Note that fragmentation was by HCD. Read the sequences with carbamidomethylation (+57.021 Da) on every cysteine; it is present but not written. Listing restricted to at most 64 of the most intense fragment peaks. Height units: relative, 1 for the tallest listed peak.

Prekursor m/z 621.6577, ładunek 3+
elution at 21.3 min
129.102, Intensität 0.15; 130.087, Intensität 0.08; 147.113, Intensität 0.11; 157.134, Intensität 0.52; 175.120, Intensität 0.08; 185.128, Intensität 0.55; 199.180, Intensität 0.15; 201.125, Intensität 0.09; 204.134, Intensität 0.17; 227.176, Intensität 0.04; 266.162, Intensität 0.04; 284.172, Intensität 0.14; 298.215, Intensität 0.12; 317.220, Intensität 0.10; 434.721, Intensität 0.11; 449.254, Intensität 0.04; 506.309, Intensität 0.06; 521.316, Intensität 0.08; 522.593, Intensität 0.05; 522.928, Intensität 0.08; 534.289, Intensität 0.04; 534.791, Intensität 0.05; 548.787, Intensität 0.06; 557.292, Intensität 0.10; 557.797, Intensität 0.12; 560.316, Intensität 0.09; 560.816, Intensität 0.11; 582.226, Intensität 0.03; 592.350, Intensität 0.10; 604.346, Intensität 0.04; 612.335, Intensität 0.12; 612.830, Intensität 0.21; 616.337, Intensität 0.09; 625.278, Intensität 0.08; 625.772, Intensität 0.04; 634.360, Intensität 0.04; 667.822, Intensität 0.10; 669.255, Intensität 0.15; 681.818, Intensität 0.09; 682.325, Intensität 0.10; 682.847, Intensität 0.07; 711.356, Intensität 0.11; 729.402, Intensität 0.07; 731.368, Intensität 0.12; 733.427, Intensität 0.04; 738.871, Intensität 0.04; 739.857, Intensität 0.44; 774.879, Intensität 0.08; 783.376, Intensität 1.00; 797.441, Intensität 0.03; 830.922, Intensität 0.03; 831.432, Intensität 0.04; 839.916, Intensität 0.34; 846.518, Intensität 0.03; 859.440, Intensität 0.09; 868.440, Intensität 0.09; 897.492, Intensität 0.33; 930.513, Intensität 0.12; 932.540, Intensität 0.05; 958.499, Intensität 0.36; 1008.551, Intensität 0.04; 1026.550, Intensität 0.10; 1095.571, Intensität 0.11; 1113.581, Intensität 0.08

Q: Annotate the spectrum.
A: 129.102 -> y1-H2O, 130.087 -> y1-NH3, 147.113 -> y1, 157.134 -> a2, 185.128 -> b2, 199.180 -> int LL-CO, 201.125 -> int LS, 204.134 -> y2, 227.176 -> int LL, 298.215 -> b3, 317.220 -> y3, 449.254 -> y9 2+, 521.316 -> y5, 522.593 -> y17 3+, 522.928 -> y17 3+ isotope, 592.350 -> y6, 682.847 -> y14 2+, 711.356 -> y15 2+, 729.402 -> y7, 739.857 -> y16 2+, 774.879 -> y17-NH3 2+, 783.376 -> y17 2+, 830.922 -> y18-H2O 2+, 839.916 -> y18 2+, 897.492 -> y9, 1008.551 -> y10-H2O, 1026.550 -> y10

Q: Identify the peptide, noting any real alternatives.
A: ALLSGGGSGHEPAHAGFIGK - near certain, 99%